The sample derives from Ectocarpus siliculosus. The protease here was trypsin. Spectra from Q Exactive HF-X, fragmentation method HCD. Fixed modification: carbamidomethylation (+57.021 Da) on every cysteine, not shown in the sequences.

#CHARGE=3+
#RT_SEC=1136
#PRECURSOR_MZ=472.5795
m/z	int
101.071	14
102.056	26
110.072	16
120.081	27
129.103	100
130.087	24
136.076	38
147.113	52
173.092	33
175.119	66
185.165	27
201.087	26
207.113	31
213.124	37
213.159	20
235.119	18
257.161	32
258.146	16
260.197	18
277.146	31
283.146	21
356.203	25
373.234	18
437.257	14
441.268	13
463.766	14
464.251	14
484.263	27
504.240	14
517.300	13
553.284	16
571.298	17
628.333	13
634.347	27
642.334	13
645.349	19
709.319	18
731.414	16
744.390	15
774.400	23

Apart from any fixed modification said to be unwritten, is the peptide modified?
No reportable modification.

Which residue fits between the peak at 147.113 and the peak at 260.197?
The observed gap, 113.084, agrees with the residue mass of leucine or isoleucine (L/I), 113.084.

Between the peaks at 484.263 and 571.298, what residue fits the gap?
A gap of 87.035 fits serine (S), residue mass 87.032.

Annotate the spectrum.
{"147.113": "y1 +K", "260.197": "y2 +I", "517.300": "y4 +EQ", "774.400": "y6 +EQ", "356.203": "b3 +RAQ", "484.263": "b4 +Q", "571.298": "b5 +S", "642.334": "b6 +A", "129.103": "y1-H2O", "130.087": "y1-NH3", "628.333": "y5-NH3", "553.284": "b5-H2O", "277.146": "b5-H2O^2+", "101.071": "immonium Q", "102.056": "immonium E"}

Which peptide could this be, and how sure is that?
RAQQSAEQEQIK (confidence 99%)

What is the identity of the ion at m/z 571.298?
For m/z 571.298, the assignment is b5: the first 5 residues (RAQQS), charge 1+.